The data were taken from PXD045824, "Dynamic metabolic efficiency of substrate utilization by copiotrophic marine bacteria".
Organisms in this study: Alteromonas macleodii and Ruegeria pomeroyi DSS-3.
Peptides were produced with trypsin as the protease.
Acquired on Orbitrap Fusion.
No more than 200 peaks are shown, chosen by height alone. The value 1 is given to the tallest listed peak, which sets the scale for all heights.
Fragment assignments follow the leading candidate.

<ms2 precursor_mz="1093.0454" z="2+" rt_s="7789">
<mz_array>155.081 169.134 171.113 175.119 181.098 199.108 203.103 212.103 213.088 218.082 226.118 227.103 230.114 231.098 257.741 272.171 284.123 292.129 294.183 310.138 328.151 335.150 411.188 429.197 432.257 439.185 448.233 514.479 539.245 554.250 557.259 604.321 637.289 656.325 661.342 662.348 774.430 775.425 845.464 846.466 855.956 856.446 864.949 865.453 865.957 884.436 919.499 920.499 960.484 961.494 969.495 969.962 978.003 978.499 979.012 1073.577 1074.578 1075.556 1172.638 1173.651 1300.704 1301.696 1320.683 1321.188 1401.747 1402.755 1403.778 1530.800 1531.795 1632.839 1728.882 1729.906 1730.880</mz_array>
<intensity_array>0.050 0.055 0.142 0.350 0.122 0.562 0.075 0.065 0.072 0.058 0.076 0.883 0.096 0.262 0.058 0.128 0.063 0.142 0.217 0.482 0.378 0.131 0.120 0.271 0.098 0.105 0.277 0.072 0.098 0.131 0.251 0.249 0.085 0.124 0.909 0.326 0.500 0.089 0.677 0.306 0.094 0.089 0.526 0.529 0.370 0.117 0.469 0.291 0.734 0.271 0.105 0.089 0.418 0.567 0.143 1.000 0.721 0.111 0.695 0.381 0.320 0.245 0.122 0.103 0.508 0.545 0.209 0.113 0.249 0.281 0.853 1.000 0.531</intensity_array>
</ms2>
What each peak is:
y1 +R: 175.119
y2 +C[+57.0215]: 335.150
y3 +L: 448.233
y5 +GV: 604.321
y6 +G: 661.342
y7 +L: 774.430
y8 +A: 845.464
y9 +D: 960.484
y10 +L: 1073.577
y11 +V: 1172.638
y12 +Q: 1300.704
y13 +T: 1401.747
y14 +E: 1530.800
y16 +PT: 1728.882
y16(2+): 864.949
y18(2+) +PE: 978.003
b2 +ET: 231.098
b3 +P: 328.151
b5 +EP: 554.250
y16-18(2+): 855.956
y16-17(2+): 856.446
y18-17(2+): 969.495
b2-18: 213.088
b3-18: 310.138
b4-18: 439.185
b6-18: 637.289
a2: 203.103
int(LG): 171.113
int(TP-18): 181.098
int(TP): 199.108
int(TQ-18): 212.103
int(PE): 227.103
int(TQ): 230.114
int(PTET): 429.197
int(PTETQ): 557.259
int(PTETQV): 656.325
y6 isotope: 662.348
y8 isotope: 846.466
y16(2+) isotope: 865.453
y16(2+) 2nd isotope: 865.957
y9 isotope: 961.494
y18(2+) isotope: 978.499
y10 isotope: 1074.578
y11 isotope: 1173.651
y12 isotope: 1301.696
y13 isotope: 1402.755
Assignment: ETPEPTETQVLDALGGVLC[+57.0215]R
Reliability: 99%
Lower-ranked matches: none
Share of listed intensity explained: 77%; Bond coverage: 17 of 19; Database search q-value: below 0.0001; Protein match: Xanthine dehydrogenase family protein, small/large subunits (SPO0830, Q5LV72); Residues: 122-141; Measured neutral mass: 2184.076 Da; Order not shown by the fragments: E1-T2, G16-V17